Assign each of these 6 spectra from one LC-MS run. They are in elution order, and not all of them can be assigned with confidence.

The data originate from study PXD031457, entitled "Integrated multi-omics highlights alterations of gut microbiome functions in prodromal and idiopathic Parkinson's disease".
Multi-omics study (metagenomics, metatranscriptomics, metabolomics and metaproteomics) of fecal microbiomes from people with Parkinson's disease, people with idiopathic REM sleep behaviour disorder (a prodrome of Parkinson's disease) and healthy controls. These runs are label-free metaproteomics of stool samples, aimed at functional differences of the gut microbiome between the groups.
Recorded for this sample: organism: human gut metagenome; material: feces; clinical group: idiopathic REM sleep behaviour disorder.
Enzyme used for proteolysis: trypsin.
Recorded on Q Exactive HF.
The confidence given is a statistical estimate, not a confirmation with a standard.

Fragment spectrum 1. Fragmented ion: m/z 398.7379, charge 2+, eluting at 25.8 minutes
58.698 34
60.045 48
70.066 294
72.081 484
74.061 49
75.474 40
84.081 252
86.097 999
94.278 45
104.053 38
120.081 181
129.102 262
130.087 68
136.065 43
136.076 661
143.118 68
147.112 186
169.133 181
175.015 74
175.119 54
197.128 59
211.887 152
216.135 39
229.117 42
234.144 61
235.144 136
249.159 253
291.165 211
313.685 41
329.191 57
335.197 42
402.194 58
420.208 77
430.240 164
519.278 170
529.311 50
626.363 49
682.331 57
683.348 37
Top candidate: none found

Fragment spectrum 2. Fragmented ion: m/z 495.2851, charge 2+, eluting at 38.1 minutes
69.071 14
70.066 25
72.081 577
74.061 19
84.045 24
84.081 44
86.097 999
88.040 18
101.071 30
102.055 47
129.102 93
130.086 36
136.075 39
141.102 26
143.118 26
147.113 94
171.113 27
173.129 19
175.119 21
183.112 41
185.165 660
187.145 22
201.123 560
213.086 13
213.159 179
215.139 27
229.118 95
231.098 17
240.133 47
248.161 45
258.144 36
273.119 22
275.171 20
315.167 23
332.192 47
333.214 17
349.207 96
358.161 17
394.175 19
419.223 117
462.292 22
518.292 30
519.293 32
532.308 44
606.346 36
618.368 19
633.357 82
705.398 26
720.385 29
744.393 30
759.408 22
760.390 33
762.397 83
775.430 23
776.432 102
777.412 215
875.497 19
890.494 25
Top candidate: VLGNGSLTTK [99%]
Modifications: none
Intensity explained: 78%
Bond coverage: 8 of 9
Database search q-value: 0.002
Peak labels: 86.097 is immonium L/I; 185.165 is a2; 72.081 is immonium V; 201.123 is SL internal; 777.412 is y8; 213.159 is b2; 349.207 is y3; 147.113 is y1; 129.102 is y1-H2O; 240.133 is GSL-H2O internal; 248.161 is y2; 84.081 is immonium K-NH3; 183.112 is SL-H2O internal; 606.346 is y6; 130.086 is y1-NH3; 258.144 is GSL internal; 760.390 is y8-NH3; 720.385 is y7; 215.139 is LT internal; 171.113 is LG internal; 143.118 is LG-CO internal; 890.494 is y9; 759.408 is y8-H2O; 462.292 is y4; 187.145 is LT-CO internal; 74.061 is immonium T; 173.129 is SL-CO internal

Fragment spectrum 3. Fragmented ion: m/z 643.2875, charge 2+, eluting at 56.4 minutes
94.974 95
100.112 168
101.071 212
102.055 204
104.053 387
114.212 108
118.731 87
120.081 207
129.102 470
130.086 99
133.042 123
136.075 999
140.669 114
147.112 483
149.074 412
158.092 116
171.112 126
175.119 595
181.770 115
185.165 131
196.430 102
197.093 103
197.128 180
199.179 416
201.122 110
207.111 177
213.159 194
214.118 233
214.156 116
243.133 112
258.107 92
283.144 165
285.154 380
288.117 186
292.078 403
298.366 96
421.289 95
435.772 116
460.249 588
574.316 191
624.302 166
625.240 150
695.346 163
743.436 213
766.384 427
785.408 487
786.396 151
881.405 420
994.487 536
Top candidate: MC[Carbamidomethyl]LDAAGYQTR [95%]
Modifications: carbamidomethylation on C2
Intensity explained: 39%
Bond coverage: 6 of 10
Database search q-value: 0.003
Peak labels: 136.075 is immonium Y; 175.119 is y1; 994.487 is y9; 766.384 is y7; 881.405 is y8; 292.078 is b2; 104.053 is immonium M; 101.071 is immonium Q; 624.302 is y5; 695.346 is y6; 133.042 is immonium C(cam); 158.092 is y1-NH3; 258.107 is DAA internal

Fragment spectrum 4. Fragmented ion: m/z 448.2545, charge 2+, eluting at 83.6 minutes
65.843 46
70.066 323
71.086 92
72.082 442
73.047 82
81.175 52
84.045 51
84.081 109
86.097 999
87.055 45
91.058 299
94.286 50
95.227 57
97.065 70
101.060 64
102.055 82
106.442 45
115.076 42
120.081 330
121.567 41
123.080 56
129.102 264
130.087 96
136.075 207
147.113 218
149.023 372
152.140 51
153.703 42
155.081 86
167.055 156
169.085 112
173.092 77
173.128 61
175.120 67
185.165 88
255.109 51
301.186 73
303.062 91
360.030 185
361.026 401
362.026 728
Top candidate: not identified

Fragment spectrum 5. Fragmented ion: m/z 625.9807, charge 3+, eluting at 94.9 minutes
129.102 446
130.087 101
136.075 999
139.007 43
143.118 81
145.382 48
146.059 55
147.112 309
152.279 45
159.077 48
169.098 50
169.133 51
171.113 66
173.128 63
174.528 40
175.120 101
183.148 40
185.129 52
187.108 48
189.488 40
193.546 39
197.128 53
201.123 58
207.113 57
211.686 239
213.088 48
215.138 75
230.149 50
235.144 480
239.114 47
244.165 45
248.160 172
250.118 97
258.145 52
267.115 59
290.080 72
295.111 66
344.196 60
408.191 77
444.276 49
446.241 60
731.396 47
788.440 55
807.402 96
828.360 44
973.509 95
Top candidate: no reliable match

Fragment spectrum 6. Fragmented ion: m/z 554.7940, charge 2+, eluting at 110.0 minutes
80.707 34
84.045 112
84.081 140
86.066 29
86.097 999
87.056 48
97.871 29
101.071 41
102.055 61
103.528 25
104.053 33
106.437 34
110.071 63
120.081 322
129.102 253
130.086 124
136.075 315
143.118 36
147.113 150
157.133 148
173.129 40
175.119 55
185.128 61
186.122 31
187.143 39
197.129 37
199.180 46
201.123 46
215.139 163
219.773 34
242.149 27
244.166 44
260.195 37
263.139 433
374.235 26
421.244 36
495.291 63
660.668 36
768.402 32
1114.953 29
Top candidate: unassigned